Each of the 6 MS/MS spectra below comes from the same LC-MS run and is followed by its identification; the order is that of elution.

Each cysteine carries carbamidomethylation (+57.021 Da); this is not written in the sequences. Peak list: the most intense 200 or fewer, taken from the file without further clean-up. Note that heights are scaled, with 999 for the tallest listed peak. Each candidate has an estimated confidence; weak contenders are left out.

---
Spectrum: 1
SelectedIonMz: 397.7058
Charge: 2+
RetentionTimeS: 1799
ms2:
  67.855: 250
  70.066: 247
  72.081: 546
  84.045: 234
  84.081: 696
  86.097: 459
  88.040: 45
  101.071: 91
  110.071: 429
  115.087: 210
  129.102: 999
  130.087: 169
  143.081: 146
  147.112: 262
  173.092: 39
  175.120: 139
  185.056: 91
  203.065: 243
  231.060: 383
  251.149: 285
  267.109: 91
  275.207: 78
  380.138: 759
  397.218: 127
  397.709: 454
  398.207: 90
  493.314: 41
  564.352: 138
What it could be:
- DDAAFKK [0.98]
Peak identities: 84.08 -> immonium K-NH3; 88.04 -> a1; 129.10 -> y1-H2O; 130.09 -> y1-NH3; 147.11 -> y1; 203.07 -> a2; 231.06 -> b2; 275.21 -> y2; 493.31 -> y4; 564.35 -> y5

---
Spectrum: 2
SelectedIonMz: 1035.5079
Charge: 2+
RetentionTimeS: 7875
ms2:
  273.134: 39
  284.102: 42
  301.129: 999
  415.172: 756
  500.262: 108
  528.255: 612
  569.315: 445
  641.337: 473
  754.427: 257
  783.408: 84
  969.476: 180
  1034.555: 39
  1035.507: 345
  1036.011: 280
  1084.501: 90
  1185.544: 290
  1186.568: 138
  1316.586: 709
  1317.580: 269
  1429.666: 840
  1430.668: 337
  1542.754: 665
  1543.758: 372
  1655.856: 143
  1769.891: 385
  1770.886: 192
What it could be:
- YHNIIIMTDADVDGSHIR [0.99]
Peak identities: 273.13 -> a2; 301.13 -> b2; 415.17 -> b3; 500.26 -> a4; 528.26 -> b4; 569.32 -> y5; 641.34 -> b5; 754.43 -> b6; 783.41 -> y7; 969.48 -> y9; 1035.51 -> precursor²⁺; 1036.01 -> precursor²⁺+i; 1084.50 -> y10; 1185.54 -> y11; 1316.59 -> y12; 1317.58 -> y12+i; 1429.67 -> y13; 1430.67 -> y13+i; 1542.75 -> y14; 1543.76 -> y14+i; 1655.86 -> y15; 1769.89 -> y16; 1770.89 -> y16+i

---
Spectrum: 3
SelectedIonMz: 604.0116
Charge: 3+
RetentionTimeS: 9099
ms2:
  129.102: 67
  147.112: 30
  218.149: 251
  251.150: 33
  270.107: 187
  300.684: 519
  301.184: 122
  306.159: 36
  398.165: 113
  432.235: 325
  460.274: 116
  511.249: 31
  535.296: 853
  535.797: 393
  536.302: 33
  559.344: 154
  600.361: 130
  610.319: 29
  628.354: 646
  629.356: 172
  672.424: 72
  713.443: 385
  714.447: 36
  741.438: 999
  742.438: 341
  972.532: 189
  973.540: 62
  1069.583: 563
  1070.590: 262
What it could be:
- FRQPVLPGDQLVLEAK [0.99]
Peak identities: 129.10 -> y1-H2O; 147.11 -> y1; 218.15 -> y2; 270.11 -> int PGD; 398.17 -> int PGDQ; 432.24 -> b3; 460.27 -> y4; 511.25 -> int PGDQL; 535.30 -> y10²⁺; 535.80 -> y10²⁺+i; 536.30 -> y10²⁺+2i; 559.34 -> y5; 600.36 -> a5; 610.32 -> int PGDQLV; 628.35 -> b5; 629.36 -> b5+i; 672.42 -> y6; 713.44 -> a6; 714.45 -> a6+i; 741.44 -> b6; 742.44 -> b6+i; 972.53 -> y9; 973.54 -> y9+i; 1069.58 -> y10; 1070.59 -> y10+i

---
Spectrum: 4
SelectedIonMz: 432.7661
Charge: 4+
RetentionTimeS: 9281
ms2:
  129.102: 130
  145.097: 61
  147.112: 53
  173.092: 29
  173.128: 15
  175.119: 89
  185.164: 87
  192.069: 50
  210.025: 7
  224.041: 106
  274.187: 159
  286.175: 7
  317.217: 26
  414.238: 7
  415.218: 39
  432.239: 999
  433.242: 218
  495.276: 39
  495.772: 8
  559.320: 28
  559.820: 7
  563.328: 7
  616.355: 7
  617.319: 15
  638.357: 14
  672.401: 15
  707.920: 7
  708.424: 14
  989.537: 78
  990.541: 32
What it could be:
- LVTAIIKPFKLDDVR [0.99]
Peak identities: 145.10 -> int TA-CO; 173.09 -> int TA; 175.12 -> y1; 185.16 -> a2; 274.19 -> y2; 286.18 -> int TAI; 495.28 -> y8²⁺; 559.32 -> y9²⁺; 559.82 -> y9²⁺+i; 617.32 -> y5; 672.40 -> y11²⁺; 707.92 -> y12²⁺; 989.54 -> y8; 990.54 -> y8+i

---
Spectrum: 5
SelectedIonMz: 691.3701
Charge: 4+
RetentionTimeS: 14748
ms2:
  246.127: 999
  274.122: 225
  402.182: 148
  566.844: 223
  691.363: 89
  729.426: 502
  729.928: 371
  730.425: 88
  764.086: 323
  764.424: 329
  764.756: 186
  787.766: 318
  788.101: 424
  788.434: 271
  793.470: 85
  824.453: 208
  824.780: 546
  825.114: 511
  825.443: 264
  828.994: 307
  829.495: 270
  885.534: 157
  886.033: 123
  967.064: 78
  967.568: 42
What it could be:
- CLQAGANDYLAKPIDLDRLFSLIR [0.90]
Peak identities: 246.13 -> a2; 274.12 -> b2; 402.18 -> b3; 566.84 -> y9²⁺; 729.43 -> y12²⁺; 729.93 -> y12²⁺+i; 730.43 -> y12²⁺+2i; 764.09 -> y20³⁺; 764.42 -> y20³⁺+i; 764.76 -> y20³⁺+2i; 787.77 -> y21³⁺; 788.10 -> y21³⁺+i; 788.43 -> y21³⁺+2i; 793.47 -> y13²⁺; 828.99 -> y14²⁺; 829.50 -> y14²⁺+i; 885.53 -> y15²⁺; 886.03 -> y15²⁺+i; 967.06 -> y16²⁺; 967.57 -> y16²⁺+i

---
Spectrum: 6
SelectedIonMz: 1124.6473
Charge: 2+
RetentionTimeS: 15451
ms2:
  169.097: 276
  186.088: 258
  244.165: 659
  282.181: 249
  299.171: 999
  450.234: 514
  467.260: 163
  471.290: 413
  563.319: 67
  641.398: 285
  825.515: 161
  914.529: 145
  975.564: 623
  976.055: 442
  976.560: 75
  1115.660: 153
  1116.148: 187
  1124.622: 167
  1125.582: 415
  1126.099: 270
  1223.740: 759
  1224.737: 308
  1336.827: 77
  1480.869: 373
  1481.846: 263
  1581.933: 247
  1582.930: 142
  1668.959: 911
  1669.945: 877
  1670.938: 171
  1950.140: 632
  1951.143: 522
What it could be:
- QGIPAISTGSLGLDIALGIGGLPK [0.99]
Peak identities: 169.10 -> int PA; 186.09 -> b2; 244.17 -> y2; 282.18 -> int IPA; 299.17 -> b3; 450.23 -> b5-NH3; 467.26 -> b5; 471.29 -> y5; 563.32 -> b6-NH3; 641.40 -> y7; 825.52 -> y9; 975.56 -> y21²⁺; 1115.66 -> precursor-H2O²⁺; 1116.15 -> precursor-NH3²⁺; 1223.74 -> y13; 1224.74 -> y13+i; 1336.83 -> y14; 1480.87 -> y16; 1581.93 -> y17; 1582.93 -> y17+i; 1668.96 -> y18; 1950.14 -> y21; 1951.14 -> y21+i

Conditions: The biological source of the sample is Pseudomonas putida KT2440. Sample conditions: strain: PaW85 (KT2440 isogenic); material: whole cells; genotype: wild type; medium: M9 glucose + casamino acids; time: mid-log phase. Digestion: trypsin. Data acquired on LTQ Orbitrap XL.